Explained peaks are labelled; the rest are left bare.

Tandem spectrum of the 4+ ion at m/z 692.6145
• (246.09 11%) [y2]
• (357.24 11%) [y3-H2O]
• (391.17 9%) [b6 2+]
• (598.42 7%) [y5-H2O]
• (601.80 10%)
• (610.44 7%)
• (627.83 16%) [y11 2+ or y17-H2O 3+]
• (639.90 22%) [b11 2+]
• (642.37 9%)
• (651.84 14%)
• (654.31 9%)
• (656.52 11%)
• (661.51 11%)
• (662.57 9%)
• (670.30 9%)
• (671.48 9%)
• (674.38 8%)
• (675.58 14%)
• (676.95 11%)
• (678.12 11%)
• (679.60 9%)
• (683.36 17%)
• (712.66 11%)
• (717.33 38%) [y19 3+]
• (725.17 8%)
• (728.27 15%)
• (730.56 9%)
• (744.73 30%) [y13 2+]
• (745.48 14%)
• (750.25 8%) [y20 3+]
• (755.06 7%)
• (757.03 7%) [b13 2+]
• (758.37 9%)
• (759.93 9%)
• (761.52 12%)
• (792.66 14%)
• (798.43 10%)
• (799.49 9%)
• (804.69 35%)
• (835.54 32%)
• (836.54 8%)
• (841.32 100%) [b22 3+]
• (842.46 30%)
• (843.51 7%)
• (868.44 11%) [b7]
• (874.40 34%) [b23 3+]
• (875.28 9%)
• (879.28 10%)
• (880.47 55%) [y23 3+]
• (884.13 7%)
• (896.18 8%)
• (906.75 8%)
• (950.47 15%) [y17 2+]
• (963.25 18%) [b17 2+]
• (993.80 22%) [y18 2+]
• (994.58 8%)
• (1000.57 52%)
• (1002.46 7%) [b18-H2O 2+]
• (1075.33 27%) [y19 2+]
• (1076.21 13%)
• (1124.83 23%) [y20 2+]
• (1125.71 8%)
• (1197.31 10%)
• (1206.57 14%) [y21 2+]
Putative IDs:
  KNLYVYSGSEHPHLGQNPEKLEVK picked at isotope +1 [uncertain]
  KNLYVYSGSEHPHLGQ[+0.9840]NPEKLEVK [outside chance]
  KNLYVYSGSEHPHLGQN[+0.9840]PEKLEVK [outside chance]
Precursor neutral mass: 2766.429 Da (M+1 peak)

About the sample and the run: Species in the dataset: Mesomycoplasma hyopneumoniae J and Mesomycoplasma hyopneumoniae 7448. Experimental condition: strain: 7448; treatment: control (no stress). The digest was prepared with trypsin. Instrument and fragmentation method: LTQ Orbitrap Elite, CID. Fragment m/z values are accurate only to about 0.5.